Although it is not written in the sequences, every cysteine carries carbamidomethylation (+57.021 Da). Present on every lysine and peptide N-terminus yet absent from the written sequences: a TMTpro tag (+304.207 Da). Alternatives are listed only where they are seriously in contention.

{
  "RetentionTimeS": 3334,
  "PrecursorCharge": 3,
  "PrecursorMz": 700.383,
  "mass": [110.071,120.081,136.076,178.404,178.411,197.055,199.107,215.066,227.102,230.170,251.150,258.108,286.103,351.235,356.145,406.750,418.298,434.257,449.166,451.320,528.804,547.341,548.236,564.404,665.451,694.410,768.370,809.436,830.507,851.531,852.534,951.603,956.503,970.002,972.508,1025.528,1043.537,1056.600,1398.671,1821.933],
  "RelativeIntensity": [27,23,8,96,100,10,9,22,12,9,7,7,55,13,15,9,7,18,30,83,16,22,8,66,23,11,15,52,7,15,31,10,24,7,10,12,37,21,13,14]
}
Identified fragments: 451.320 = y1 | 564.404 = y2 | 809.436 = b4 | 1043.537 = b6 | 110.071 = imm H | 956.503 = b5 | 120.081 = imm F | 547.341 = b2 | 1056.600 = y6 | 434.257 = b1 | 528.804 = y6^2 | 768.370 = b10^2 | 356.145 = internal PEE | 351.235 = y3^2 | 1398.671 = b9 | 1025.528 = b6-H2O | 227.102 = internal PE | 694.410 = b3 | 406.750 = y4-H2O^2 | 199.107 = internal PE-CO | 251.150 = internal HL | 830.507 = y4
Ranked matches: {"EIFDFSPEEHLK": "99%"}
Chemical formula: C85[13C]14H149N17[15N]4O28
Calculated mass: 2098.1232 Da
Bonds covered: 10 of 11
From protein: Nesprin-2 (SYNE2, Q8WXH0)
Position in protein: 3917-3928
Order not fixed by the main ion series: P7-E8

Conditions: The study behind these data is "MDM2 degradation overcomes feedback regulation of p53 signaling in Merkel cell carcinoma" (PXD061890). The biological material was derived from Homo sapiens. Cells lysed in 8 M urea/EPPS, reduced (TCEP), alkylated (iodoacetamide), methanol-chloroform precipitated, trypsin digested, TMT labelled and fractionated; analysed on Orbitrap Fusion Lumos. Protein digestion was performed with trypsin. Mass spectrometer Orbitrap Fusion Lumos, fragmentation HCD.